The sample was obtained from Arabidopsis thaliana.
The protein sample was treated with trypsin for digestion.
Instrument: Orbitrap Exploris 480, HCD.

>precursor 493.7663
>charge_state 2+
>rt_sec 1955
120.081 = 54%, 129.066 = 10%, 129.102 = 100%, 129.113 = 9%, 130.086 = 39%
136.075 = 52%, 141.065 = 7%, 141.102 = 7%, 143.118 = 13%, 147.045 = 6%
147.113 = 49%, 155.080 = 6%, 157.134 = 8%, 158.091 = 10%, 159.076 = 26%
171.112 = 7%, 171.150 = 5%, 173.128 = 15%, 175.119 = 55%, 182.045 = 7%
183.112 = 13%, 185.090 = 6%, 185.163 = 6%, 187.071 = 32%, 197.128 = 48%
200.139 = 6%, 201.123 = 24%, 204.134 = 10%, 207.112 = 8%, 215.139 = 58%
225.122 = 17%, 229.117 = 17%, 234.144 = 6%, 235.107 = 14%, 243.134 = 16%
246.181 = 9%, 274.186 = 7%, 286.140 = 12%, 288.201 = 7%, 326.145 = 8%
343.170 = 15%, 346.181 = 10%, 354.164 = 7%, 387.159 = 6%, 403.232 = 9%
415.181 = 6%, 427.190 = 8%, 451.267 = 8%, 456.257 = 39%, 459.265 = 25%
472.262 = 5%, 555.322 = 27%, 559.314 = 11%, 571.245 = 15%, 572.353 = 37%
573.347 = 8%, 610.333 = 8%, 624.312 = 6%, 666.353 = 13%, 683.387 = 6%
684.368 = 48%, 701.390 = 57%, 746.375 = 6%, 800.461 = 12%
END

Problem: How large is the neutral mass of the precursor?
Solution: By the relation M = (m/z − 1.00728) × 2, M is 985.518 Da.

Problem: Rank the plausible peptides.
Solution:
* DAVELINGR | 0.99

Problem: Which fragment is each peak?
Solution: imm. R at 129.113, y_1-NH3 at 158.091, a_2 at 159.076, y_1 at 175.119, b_2 at 187.071, b_3 at 286.140, y_3 at 346.181, b_4 at 415.181, y_4 at 459.265, y_5-NH3 at 555.322, y_5 at 572.353, y_6-H2O at 683.387, y_6-NH3 at 684.368, y_6 at 701.390, y_7 at 800.461

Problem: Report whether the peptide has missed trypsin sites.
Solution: Missed sites: 0.

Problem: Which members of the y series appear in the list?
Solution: y1, y3, y4, y5, y6 and y7.

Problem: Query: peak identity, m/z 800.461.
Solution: The ion y_7 gives the peak at m/z 800.461; it corresponds to the last 7 residues (VELINGR), charge 1+.